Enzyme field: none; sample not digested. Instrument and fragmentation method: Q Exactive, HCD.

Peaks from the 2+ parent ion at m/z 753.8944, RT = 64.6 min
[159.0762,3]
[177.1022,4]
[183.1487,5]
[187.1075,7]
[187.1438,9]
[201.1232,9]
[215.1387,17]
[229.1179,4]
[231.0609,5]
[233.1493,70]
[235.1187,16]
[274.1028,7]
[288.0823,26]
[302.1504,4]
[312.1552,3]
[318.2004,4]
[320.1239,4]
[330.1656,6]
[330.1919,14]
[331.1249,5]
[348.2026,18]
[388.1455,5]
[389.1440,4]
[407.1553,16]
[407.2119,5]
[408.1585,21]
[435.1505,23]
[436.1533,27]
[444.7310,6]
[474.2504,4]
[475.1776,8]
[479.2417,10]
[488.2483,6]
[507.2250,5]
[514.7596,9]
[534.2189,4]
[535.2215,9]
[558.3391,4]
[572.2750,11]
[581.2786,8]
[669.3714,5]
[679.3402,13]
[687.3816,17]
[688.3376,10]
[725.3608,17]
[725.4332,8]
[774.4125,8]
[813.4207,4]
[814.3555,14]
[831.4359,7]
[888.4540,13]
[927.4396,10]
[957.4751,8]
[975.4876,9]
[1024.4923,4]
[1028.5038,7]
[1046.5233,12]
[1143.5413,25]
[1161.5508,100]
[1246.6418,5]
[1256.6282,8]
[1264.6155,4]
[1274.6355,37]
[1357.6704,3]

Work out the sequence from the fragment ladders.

At charge 2+, a precursor m/z of 753.8944 gives a neutral mass of 1505.774 Da.

b series, read from the N-terminus, starting from a proton (1.007):
b2 235.1187: +234.1114 = a gap that may be A + Y, or F + S, or H + P (this step gives no order)
b3 348.2026: +113.0839 = L/I
b5 558.3391: +210.1365 = a gap that may be L/I + P (this step gives no order)
b6 687.3816: +129.0425 = E
b7 774.4125: +87.0309 = S
b8 831.4359: +57.0234 = G
b9 888.4540: +57.0181 = G
b10 975.4876: +87.0336 = S
b11 1046.5233: +71.0357 = A
b12 1161.5508: +115.0275 = D
b13 1274.6355: +113.0847 = L/I
Final b -> MH+ less water: 214.14 = a gap that may be L/I + T (this step gives no order)

That gives [234.1114]L[210.1365]ESGGSADL[214.14]; these steps do not settle the rest. Mass does not tell L from I, so L stands for either.

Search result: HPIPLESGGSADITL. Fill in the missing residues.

234.1114 = HP (calculated 234.112)
210.1365 = PL (calculated 210.137)
214.14 = TL (calculated 214.132)
Its calculated mass is 1505.773 Da, and the precursor gives 1505.774.

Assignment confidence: 0.99
Ion assignments: int(SA) at 159.0762 | int(DI-28) at 201.1232 | y(2)-18 at 215.1387 | int(DI) at 229.1179 | y(2) at 233.1493 | b(2) at 235.1187 | int(ESG) at 274.1028 | int(LES-18) at 312.1552 | int(LES) at 330.1656 | b(3)-18 at 330.1919 | int(ESGG) at 331.1249 | b(3) at 348.2026 | b(8)-18^2 at 407.2119 | b(9)^2 at 444.7310 | b(10)-18^2 at 479.2417 | b(10)^2 at 488.2483 | b(11)-18^2 at 514.7596 | b(5) at 558.3391 | b(12)-18^2 at 572.2750 | b(12)^2 at 581.2786 | b(6)-18 at 669.3714 | b(14)-18^2 at 679.3402 | b(6) at 687.3816 | b(7) at 774.4125 | b(8)-18 at 813.4207 | b(8) at 831.4359 | b(9) at 888.4540 | b(10)-18 at 957.4751 | b(10) at 975.4876 | b(11) at 1046.5233 | b(12)-18 at 1143.5413 | b(12) at 1161.5508 | a(13) at 1246.6418 | b(13)-18 at 1256.6282 | b(13) at 1274.6355 | b(14)-18 at 1357.6704